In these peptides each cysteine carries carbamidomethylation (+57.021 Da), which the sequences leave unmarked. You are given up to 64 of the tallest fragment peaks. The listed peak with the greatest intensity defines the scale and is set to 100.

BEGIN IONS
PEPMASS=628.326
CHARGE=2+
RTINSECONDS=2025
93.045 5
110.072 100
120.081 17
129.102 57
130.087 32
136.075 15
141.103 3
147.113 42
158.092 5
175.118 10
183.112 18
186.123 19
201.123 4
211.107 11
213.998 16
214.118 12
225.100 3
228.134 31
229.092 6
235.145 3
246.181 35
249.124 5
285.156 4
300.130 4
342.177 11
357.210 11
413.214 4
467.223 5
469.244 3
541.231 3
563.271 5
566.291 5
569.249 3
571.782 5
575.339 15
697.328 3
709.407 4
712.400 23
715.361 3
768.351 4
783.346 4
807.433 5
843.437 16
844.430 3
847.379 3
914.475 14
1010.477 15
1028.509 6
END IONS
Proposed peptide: LNNAM[Oxidation]HALEVK 90%; LNNAMH[Oxidation]ALEVK 5%
Localization is not certain.
Mods: oxidation on M5; Formula: C53H90N16O17S; Share of listed intensity explained: 65%; Backbone bonds with an ion: 7 of 10
Annotation (top candidate): 147.113 = y1; 246.181 = y2; 843.437 = y7; 914.475 = y8; 1028.509 = y9; 571.782 = y10(2+); 228.134 = b2; 342.177 = b3; 413.214 = b4; 768.351 = b7; 1010.477 = b9; 129.102 = y1-18; 130.087 = y1-17; 357.210 = y3-18; 563.271 = y10-17(2+); 211.107 = b2-17; 229.092 = int NN; 300.130 = int NNA; 110.072 = H immonium

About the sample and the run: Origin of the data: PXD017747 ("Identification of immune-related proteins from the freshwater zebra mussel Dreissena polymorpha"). The sample material stems from Dreissena polymorpha. The proteins were cleaved with trypsin. The measurements were made on Q Exactive HF.